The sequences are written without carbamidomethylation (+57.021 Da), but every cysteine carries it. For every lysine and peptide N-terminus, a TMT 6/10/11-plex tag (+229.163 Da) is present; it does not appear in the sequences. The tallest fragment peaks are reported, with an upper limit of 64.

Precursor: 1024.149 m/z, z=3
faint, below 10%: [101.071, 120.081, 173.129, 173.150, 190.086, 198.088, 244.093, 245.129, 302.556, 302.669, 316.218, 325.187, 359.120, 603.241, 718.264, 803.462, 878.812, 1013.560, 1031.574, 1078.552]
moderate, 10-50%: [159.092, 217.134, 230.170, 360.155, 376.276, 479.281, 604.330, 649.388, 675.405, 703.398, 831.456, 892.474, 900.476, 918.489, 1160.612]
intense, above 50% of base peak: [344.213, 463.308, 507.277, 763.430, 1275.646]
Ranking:
1. NYPVQSIEDPFDQDDWENWSK [almost certain]
Mods: only the fixed ones
Theoretical neutral mass: 3069.4398 Da
Backbone bonds with an ion: 15 of 20
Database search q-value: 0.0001
Species: Danio rerio
Peak identities:
m/z 376.276: y1
m/z 463.308: y2
m/z 649.388: y3
m/z 763.430: y4
m/z 892.474: y5
m/z 1078.552: y6
m/z 344.213: b1
m/z 507.277: b2
m/z 604.330: b3
m/z 703.398: b4
m/z 831.456: b5
m/z 918.489: b6
m/z 1031.574: b7
m/z 1160.612: b8
m/z 1275.646: b9
m/z 900.476: b6-H2O
m/z 1013.560: b7-H2O
m/z 316.218: a1
m/z 479.281: a2
m/z 675.405: a4
m/z 803.462: a5
m/z 217.134: internal PF-CO
m/z 244.093: internal DQ
m/z 245.129: internal PF
m/z 325.187: internal PVQ
m/z 359.120: internal DQD
m/z 360.155: internal DPF
m/z 603.241: internal PFDQD
m/z 718.264: internal PFDQDD
m/z 101.071: imm(Q)
m/z 120.081: imm(F)
m/z 159.092: imm(W)
m/z 230.170: intact tag

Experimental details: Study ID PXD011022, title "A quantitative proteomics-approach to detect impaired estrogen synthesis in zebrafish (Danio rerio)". The sample is from Danio rerio. Experimental condition: material: liver; time: 21 days exposure. Digestion enzyme: trypsin. MS/MS acquired on Q Exactive.